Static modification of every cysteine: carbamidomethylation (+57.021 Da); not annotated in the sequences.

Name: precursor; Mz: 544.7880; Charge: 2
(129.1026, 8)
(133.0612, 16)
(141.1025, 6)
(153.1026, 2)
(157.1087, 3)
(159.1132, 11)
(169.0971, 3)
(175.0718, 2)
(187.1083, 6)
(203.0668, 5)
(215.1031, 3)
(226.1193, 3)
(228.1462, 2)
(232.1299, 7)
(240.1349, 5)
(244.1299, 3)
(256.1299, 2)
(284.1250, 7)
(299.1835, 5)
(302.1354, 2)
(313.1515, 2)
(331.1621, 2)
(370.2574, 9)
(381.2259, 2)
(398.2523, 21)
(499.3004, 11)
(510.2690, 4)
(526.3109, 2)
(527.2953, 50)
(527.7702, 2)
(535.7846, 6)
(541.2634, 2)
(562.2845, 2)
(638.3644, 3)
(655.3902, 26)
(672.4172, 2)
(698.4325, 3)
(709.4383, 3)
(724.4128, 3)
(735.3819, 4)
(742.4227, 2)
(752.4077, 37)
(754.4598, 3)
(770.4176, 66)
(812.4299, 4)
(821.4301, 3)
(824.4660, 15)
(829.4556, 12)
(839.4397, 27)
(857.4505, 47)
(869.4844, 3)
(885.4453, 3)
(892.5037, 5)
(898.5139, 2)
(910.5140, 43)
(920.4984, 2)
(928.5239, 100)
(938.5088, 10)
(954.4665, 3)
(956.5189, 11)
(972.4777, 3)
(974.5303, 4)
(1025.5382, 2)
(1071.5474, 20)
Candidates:
#1 RAAVEKDSVN [0.99]
Modifications: none; Monoisotopic mass: 1087.5622 Da; Mass error: -0.7 ppm; Intensity explained: 75%; Precursor neutral mass: 1087.561 Da; Cleavage: one end was not made by the enzyme; Residues the ladder does not order: R1-A2
Peak labels: {"y1": 133.0612, "y2": 232.1299, "y5": 562.2845, "b2": 228.1462, "b3": 299.1835, "b4": 398.2523, "b5": 527.2953, "b6": 655.3902, "b7": 770.4176, "b8": 857.4505, "b9": 956.5189, "y2-NH3": 215.1031, "y3-NH3": 302.1354, "b4-NH3": 381.2259, "b5-NH3": 510.2690, "b6-NH3": 638.3644, "b7-H2O": 752.4077, "b8-H2O": 839.4397, "b9-H2O": 938.5088, "a4": 370.2574, "a5": 499.3004, "a7": 742.4227, "a8": 829.4556, "a9": 928.5239, "precursor-H2O^2": 535.7846, "int. SV-CO": 159.1132, "int. SV-H2O": 169.0971, "int. DS-CO": 175.0718, "int. SV": 187.1083, "int. DS": 203.0668, "int. KD": 244.1299, "int. KDS-H2O": 313.1515, "int. KDS": 331.1621}

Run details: Source organism: Caenorhabditis elegans. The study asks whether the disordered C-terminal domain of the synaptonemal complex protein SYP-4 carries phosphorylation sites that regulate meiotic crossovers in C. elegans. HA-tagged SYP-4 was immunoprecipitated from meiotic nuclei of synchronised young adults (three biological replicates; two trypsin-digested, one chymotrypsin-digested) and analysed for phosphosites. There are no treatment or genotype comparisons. The sample: strain: syp-4::ha(ie29); gfp::cosa-1(meIs8); genotype: HA-tagged SYP-4, GFP-tagged COSA-1; material: meiotic nuclei from germline; time: young adult (48 hours after L1); medium: peptone-enriched nematode growth medium with E. coli OP50; treatment: bait: anti-HA antibody (SYP-4::HA); extract: anti-HA immunoprecipitation, in-gel digestion. The digest was prepared with chymotrypsin.